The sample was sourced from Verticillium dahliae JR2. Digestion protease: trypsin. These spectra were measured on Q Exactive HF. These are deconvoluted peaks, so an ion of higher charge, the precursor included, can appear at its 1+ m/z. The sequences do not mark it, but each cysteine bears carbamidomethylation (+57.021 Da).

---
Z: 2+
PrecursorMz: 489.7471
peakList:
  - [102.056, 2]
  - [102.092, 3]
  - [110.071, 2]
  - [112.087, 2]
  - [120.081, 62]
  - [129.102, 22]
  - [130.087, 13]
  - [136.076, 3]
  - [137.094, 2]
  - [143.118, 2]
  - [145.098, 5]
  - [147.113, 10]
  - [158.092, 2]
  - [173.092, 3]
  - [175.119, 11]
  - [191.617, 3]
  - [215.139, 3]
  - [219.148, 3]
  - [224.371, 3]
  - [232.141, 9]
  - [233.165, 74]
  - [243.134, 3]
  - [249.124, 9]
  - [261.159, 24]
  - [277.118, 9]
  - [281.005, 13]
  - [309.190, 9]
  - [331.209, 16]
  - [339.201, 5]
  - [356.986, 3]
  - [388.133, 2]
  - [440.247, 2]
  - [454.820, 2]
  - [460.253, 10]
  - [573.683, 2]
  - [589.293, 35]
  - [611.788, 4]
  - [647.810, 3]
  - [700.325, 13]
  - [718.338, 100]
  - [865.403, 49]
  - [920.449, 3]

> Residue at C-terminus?
Residue: arginine (R).

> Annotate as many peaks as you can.
102.056	imm. E
112.087	imm. R-17
120.081	imm. F
158.092	y1-17
175.119	y1
232.141	y2
233.165	a2
249.124	internal FE-28
261.159	b2
277.118	internal FE
331.209	y3
388.133	internal EEE
460.253	y4
589.293	y5
700.325	y6-18
718.338	y6
865.403	y7

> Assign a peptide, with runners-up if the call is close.
#1 IFEEEVGR (confidence 99%)

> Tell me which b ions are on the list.
b2.